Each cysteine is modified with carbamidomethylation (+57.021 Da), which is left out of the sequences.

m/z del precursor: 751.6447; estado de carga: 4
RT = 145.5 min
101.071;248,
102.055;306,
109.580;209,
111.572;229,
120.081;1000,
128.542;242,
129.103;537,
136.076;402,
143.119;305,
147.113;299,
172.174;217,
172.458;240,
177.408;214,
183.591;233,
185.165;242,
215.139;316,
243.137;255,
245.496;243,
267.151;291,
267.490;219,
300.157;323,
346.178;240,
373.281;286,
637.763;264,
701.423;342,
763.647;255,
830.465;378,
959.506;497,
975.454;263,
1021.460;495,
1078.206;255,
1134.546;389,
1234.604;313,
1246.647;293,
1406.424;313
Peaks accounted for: 101.071 -> immonium Q, 102.055 -> immonium E, 120.081 -> immonium F, 129.103 -> y1-18, 147.113 -> y1, 267.151 -> a2, 300.157 -> int EGI, 373.281 -> y3, 701.423 -> y7, 830.465 -> y8, 959.506 -> y9, 1021.460 -> b9, 1134.546 -> b10
Plausible peptides: {"FFVDPQTEGIVLIGEIGGTAEEDAAALIK": "90%"}
Theoretical neutral mass: 3002.5488 Da; Error: +0.3 ppm; Matched intensity: 48%; Bond coverage: 7 of 28; Neutral mass: 3002.550 Da; Order not fixed by the main ion series: F1-G9, V11-A20, D23-A26

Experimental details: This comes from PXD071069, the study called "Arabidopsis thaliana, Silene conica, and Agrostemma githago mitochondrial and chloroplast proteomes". Sample conditions: organism: Arabidopsis thaliana; strain: Col-0; material: purified chloroplasts from rosette leaves; time: about 9 weeks after sowing; medium: potting mix, short day (10 h light); extract: PreOmics iST lysis, S-trap tryptic digest. Protease for the digest: trypsin. MS2 spectra: HCD, acquired on Q Exactive HF.